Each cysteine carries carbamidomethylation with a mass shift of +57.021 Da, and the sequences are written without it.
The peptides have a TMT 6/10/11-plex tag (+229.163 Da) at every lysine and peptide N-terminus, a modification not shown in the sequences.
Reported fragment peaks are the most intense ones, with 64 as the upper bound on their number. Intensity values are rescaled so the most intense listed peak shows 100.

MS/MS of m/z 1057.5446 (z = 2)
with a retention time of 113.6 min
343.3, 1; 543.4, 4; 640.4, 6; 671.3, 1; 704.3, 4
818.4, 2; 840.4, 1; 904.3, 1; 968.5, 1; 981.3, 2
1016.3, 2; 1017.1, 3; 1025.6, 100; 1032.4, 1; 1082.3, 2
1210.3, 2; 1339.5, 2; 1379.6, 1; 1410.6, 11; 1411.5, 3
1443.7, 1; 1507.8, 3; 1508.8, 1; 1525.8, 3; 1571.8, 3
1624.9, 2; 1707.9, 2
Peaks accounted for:
- 543.4: y5+
- 671.3: y6+ +Q
- 818.4: y7+ +F
- 1210.3: y10+ +QTY
- 1410.6: y12+ +AE
- 1525.8: y13+ +D
- 343.3: b1+ +L
- 704.3: b4+ +M(ox)VD
- 1032.4: b7+ +AEQ
- 1443.7: b10+ +TYF
- 1571.8: b11+ +Q
- 1507.8: y13-H2O+
- 1411.5: y12+ iso1
- 1508.8: y13-H2O+ iso1
Candidate: LM(ox)VDAEQTYFQPAISR [99%]
PTMs: oxidation on M2
Chemical formula: C91[13C]4H149N22[15N]O29S
Precursor error: +1.4 ppm
Share of listed intensity explained: 24%
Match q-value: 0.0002
Organism: Homo sapiens
Order not fixed by the main ion series: M2-V3, A5-E6, T8-Y9, P12-R16

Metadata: This one is from Homo sapiens. The sample: run type: fraction series; material: hiPSC-derived pancreatic endocrine cells and adult pancreatic islets (mixed in TMT pool); extract: basic pH reversed-phase peptide fraction. Cleaved with trypsin. Run on Orbitrap Fusion, fragmented with CID. Expect fragment mass errors of up to 0.5 m/z.